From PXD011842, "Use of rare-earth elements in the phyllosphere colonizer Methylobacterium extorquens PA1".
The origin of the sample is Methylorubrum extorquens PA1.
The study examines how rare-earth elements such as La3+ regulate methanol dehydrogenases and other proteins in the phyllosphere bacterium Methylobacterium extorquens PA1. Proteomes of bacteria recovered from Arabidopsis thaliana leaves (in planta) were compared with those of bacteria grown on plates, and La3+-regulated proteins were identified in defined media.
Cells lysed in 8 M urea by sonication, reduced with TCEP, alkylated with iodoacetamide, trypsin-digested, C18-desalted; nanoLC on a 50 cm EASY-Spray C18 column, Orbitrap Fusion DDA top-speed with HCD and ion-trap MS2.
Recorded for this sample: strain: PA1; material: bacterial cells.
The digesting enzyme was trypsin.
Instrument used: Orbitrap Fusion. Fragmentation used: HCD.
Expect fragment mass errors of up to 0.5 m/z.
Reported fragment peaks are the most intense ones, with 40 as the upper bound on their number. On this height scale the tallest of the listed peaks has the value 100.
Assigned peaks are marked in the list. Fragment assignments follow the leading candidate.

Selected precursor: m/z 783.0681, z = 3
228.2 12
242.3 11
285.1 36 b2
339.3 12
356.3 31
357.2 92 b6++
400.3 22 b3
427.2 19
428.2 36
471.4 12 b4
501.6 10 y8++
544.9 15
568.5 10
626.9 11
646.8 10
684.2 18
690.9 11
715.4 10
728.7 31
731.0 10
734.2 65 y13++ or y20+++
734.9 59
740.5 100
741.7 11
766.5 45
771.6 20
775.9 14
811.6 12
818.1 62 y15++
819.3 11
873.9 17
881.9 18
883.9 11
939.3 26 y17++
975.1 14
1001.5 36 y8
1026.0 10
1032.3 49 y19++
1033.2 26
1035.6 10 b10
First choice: FHDAIEPAPGVVLPEREDVEK
Estimated probability: 90%
Modifications: none; Elemental formula: C105H163N27O34; Error: -1.3 ppm; Cleavages seen: 6 of 20